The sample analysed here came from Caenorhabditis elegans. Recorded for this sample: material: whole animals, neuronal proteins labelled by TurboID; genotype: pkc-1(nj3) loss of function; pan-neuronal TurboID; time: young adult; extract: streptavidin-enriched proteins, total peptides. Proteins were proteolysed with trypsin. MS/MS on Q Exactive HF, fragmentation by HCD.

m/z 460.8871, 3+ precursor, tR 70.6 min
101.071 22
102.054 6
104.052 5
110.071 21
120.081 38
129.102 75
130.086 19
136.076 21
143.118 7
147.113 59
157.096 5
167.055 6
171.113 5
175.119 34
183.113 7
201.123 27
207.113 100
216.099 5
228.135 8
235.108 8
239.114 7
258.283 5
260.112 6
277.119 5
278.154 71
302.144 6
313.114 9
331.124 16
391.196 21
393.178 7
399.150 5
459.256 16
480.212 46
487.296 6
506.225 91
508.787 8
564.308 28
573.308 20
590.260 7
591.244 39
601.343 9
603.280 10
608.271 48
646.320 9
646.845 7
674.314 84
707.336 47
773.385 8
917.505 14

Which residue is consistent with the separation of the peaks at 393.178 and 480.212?
With a residue mass of 87.032, serine (S) matches the gap of 87.034.

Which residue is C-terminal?
It is lysine (K).

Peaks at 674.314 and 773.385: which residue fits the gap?
The residue mass of valine (V) is 99.068, which matches the gap of 99.071.

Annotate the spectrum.
y1 +K: 147.113
y2 +M: 278.154
y3 +D: 393.178
y4 +S: 480.212
y5 +Q: 608.271
y6 +V: 707.336
b3 +KFD: 391.196
b4 +D: 506.225
b5 +P: 603.280
b5^2: 302.144
b6 +A: 674.314
b7 +V: 773.385
y1-H2O: 129.102
y1-NH3: 130.086
y5-H2O: 590.260
y5-NH3: 591.244
a6: 646.320
internal AV-CO: 143.118
internal AV: 171.113
internal QS: 216.099
internal VQ: 228.135
internal QSD-H2O: 313.114
internal QSD: 331.124
internal DDPA: 399.150
imm. Q: 101.071
imm. M: 104.052
imm. F: 120.081

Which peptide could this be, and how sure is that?
1) KFDDPAVQSDMK (prob. 99%)

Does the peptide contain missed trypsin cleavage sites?
1 (after K1).

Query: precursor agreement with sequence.
By calculation the m/z is 460.8870, which means an error of +0.3 ppm.